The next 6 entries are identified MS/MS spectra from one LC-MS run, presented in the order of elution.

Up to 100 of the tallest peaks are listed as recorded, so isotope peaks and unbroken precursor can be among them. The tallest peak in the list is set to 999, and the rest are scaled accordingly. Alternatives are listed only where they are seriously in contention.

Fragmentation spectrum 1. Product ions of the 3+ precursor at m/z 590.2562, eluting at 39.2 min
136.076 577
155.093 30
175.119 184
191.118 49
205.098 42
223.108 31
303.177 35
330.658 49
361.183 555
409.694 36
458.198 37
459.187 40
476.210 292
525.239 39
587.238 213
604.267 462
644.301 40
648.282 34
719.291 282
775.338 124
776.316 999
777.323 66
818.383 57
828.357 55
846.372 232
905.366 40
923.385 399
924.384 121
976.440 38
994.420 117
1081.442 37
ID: HKDGSYSAFGDQN[Deamidated]GER, confident
Peak identities:
mz,ion
175.119,y1 +R
361.183,y3 +GE
476.210,y4 +N[Deamidated]
604.267,y5 +Q
719.291,y6 +D
776.316,y7 +G
923.385,y8 +F
994.420,y9 +A
1081.442,y10 +S
525.239,b5
775.338,b7 +YS
846.372,b8 +A
458.198,y4-H2O
459.187,y4-NH3
587.238,y5-NH3
905.366,y8-H2O
828.357,b8-H2O
818.383,a8
205.098,int. FG
136.076,Imm-Y
777.323,y7 isotope
924.384,y8 isotope

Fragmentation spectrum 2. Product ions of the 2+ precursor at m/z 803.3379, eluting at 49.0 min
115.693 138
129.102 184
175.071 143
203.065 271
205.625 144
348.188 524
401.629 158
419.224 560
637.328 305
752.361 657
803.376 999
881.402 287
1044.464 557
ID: SDSSGQYEN[Deamidated]FAASNK, confident
Peak identities:
mz,ion
348.188,y3 +SNK
419.224,y4 +A
637.328,y6 +FA
752.361,y7 +N[Deamidated]
881.402,y8 +E
1044.464,y9 +Y
203.065,b2 +SD
129.102,y1-H2O
175.071,a2

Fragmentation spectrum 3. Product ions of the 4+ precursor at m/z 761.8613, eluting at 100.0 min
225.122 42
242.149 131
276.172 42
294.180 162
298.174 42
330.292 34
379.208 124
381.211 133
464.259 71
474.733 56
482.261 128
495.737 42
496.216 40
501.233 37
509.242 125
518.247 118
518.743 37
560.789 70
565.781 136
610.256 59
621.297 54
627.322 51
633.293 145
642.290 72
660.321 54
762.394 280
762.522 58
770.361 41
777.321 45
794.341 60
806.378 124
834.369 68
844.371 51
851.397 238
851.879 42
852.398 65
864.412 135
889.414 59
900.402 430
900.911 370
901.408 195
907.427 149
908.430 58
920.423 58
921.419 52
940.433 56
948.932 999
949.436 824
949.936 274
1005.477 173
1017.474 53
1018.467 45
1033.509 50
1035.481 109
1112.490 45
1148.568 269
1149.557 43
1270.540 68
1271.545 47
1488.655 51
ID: LQHKDDNPSLPPFERPEAEAMC[Carbamidomethyl]TSFK, confident
Peak identities:
mz,ion
294.180,y2 +FK
381.211,y3 +S
482.261,y4 +T
642.290,y5 +C[Carbamidomethyl]
844.371,y7 +AM
1270.540,y11
851.879,y14++ +FER
900.402,y15++ +P
948.932,y16++ +P
1005.477,y17++ +L
889.414,y23+++
242.149,b2 +LQ
379.208,b3 +H
851.397,b7
474.733,b8++ +P
1035.481,b9 +S
518.247,b9++
1148.568,b10 +L
276.172,y2-H2O
225.122,b2-NH3
834.369,b7-NH3
1017.474,b9-H2O
509.242,b9-H2O++
565.781,b10-H2O++
298.174,int. PSL
496.216,int. HKDD
627.322,int. PPFER
852.398,b7 isotope
900.911,y15++ isotope
901.408,y15++ 2nd isotope
949.436,y16++ isotope
949.936,y16++ 2nd isotope
1271.545,y11 isotope

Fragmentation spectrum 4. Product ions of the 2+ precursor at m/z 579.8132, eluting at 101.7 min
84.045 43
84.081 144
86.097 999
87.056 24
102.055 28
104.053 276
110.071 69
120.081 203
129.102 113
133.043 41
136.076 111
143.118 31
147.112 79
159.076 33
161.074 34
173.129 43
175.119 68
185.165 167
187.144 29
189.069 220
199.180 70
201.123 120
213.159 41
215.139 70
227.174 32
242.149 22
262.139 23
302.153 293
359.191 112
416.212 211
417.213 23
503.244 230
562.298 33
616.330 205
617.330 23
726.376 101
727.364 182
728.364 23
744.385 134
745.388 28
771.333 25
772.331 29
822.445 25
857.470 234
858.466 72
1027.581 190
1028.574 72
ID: MGLLQLSGPDK, confident
Peak identities:
mz,ion
147.112,y1 +K
262.139,y2 +D
359.191,y3 +P
416.212,y4 +G
503.244,y5 +S
616.330,y6 +L
744.385,y7 +Q
857.470,y8 +L
1027.581,y10 +GL
189.069,b2 +MG
302.153,b3 +L
129.102,y1-H2O
727.364,y7-NH3
161.074,a2
173.129,int. LS-CO
199.180,int. LL-CO
201.123,int. LS
227.174,int. LL
242.149,int. LQ
84.045,Imm-Q-NH3
84.081,Imm-K-NH3
86.097,Imm-L/I
104.053,Imm-M
417.213,y4 isotope
617.330,y6 isotope
728.364,y7-NH3 isotope
745.388,y7 isotope

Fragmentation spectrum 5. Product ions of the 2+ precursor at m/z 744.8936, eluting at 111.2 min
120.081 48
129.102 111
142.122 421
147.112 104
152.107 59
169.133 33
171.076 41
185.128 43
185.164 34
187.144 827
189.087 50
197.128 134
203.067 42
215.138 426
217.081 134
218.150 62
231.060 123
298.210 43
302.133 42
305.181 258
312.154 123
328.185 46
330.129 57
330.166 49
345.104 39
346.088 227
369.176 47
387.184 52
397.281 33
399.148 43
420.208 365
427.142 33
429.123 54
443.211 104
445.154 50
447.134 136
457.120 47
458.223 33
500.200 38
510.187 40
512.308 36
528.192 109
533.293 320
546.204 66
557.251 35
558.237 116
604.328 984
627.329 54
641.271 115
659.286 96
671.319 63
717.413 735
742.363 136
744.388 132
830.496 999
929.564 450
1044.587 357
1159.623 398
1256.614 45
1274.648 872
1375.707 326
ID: ITDN[Deamidated]DVLIAIDSAK, confident
Peak identities:
mz,ion
147.112,y1 +K
218.150,y2 +A
305.181,y3 +S
420.208,y4 +D
533.293,y5 +I
604.328,y6 +A
717.413,y7 +I
830.496,y8 +L
929.564,y9 +V
1044.587,y10 +D
1159.623,y11 +N[Deamidated]
1274.648,y12 +D
1375.707,y13 +T
215.138,b2 +IT
330.166,b3 +D
659.286,b6 +N[Deamidated]DV
129.102,y1-H2O
197.128,b2-H2O
312.154,b3-H2O
641.271,b6-H2O
187.144,a2
185.128,int. IA
189.087,int. TD-CO
203.067,int. DS
217.081,int. TD
231.060,int. DN[Deamidated]
298.210,int. LIA
328.185,int. DVL
330.129,int. N[Deamidated]DV
346.088,int. DN[Deamidated]D
387.184,int. AIDS
397.281,int. VLIA
443.211,int. N[Deamidated]DVL
445.154,int. DN[Deamidated]DV
447.134,int. TDN[Deamidated]D

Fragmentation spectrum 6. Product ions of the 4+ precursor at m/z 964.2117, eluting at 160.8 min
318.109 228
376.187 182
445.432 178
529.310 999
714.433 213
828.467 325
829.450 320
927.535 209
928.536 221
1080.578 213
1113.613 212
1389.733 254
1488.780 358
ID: GMEEYLSPVHLC[Carbamidomethyl]TTWESSSGIVEFWVNGKPWVK via the M+1 peak, probable
Peak identities:
mz,ion
529.310,y4
714.433,y6 +GK
828.467,y7 +N
927.535,y8 +V
1113.613,y9 +W
1389.733,y11 +EF
1488.780,y12 +V
318.109,b3 +GME
376.187,int. VEF
928.536,y8 isotope

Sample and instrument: The proteins were cleaved with trypsin. Mass spectrometer: Q Exactive Plus.